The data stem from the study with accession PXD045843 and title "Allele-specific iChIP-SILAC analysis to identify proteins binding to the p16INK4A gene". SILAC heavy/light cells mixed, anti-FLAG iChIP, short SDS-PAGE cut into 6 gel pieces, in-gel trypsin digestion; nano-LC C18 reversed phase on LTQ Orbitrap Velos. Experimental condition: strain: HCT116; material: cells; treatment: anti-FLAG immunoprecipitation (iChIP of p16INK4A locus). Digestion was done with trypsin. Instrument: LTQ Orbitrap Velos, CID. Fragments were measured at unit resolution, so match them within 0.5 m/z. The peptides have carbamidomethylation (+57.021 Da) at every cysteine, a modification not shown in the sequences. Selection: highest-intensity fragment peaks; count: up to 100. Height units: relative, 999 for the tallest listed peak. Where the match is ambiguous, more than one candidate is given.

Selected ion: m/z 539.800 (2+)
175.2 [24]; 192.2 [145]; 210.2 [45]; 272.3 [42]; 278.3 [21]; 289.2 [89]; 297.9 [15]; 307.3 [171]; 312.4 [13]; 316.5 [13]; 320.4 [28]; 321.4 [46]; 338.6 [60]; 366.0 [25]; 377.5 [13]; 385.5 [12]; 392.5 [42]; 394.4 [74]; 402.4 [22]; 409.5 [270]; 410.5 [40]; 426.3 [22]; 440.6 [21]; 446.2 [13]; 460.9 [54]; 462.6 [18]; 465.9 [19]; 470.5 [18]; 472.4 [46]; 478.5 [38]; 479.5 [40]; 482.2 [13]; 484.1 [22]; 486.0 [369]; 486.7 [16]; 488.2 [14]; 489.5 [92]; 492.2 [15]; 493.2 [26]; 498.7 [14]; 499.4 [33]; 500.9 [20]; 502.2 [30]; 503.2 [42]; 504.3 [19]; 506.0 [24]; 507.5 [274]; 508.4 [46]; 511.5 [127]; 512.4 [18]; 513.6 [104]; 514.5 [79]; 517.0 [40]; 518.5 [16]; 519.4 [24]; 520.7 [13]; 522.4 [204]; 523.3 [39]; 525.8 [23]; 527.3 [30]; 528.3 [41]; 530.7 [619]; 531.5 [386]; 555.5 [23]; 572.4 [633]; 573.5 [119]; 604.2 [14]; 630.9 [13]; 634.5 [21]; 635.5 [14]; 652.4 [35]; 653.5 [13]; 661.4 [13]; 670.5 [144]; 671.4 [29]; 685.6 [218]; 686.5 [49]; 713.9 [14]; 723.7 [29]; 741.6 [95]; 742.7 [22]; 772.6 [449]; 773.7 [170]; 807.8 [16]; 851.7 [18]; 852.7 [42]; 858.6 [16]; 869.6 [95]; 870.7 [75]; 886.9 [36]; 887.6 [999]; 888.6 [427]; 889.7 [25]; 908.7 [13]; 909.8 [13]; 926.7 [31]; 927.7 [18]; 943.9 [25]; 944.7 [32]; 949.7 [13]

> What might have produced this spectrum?
  GK(+6.02)DSLYAQGK(+6.02) [almost certain, 99%]

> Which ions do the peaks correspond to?
409.5 = y_4, 572.4 = y_5 +Y, 685.6 = y_6 +L, 772.6 = y_7 +S, 887.6 = y_8 +D, 511.5 = y_9^2 +K(+6.02), 307.3 = b_3 +GK(+6.02)D, 394.4 = b_4 +S, 507.5 = b_5 +L, 670.5 = b_6 +Y, 741.6 = b_7 +A, 869.6 = b_8 +Q, 926.7 = b_9 +G, 320.4 = y_3-H2O, 321.4 = y_3-NH3, 392.5 = y_4-NH3, 555.5 = y_5-NH3, 175.2 = b_2-NH3, 289.2 = b_3-H2O, 489.5 = b_5-H2O, 652.4 = b_6-H2O, 852.7 = b_8-NH3, 479.5 = a_5, 530.7 = p-H2O^2, 410.5 = y_4 isotope, 508.4 = b_5 isotope, 573.5 = y_5 isotope, 671.4 = b_6 isotope, 686.5 = y_6 isotope, 742.7 = b_7 isotope, 773.7 = y_7 isotope, 888.6 = y_8 isotope, 927.7 = b_9 isotope

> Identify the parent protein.
Large ribosomal subunit protein eL42 (RPL36A, P83881), residues 29 to 38.